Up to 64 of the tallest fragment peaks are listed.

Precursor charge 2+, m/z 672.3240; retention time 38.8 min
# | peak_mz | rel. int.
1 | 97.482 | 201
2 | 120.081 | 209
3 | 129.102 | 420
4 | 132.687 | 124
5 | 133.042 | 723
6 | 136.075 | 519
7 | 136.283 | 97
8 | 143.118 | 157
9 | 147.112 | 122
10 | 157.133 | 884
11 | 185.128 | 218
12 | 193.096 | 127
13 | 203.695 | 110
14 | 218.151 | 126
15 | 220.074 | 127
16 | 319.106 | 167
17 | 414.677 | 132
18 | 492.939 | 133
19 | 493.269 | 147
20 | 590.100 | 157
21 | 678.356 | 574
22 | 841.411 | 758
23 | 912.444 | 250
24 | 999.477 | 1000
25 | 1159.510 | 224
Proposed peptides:
#1 AIC[Carbamidomethyl]SAYFQNAAK, confident, 99%
Modified residues: carbamidomethylation on C3; Formula: C59H90N16O18S; Explained intensity: 80%; Cleavages seen: 7 of 11; Observed mass: 1342.633 Da; Residues whose order the peaks leave open: A1-I2, F7-A10
Annotation:
120.081  imm F
129.102  y1-H2O
133.042  imm C(cam)
136.075  imm Y
147.112  y1
157.133  a2
185.128  b2
218.151  y2
319.106  int(C[Carbamidomethyl]SA)
678.356  y6
841.411  y7
912.444  y8
999.477  y9
1159.510  y10

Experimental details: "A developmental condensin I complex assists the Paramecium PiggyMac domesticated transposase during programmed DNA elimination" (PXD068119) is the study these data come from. Source species: Paramecium tetraurelia. Digestion protease: trypsin. The mass spectrometer used for acquisition was timsTOF Pro 2.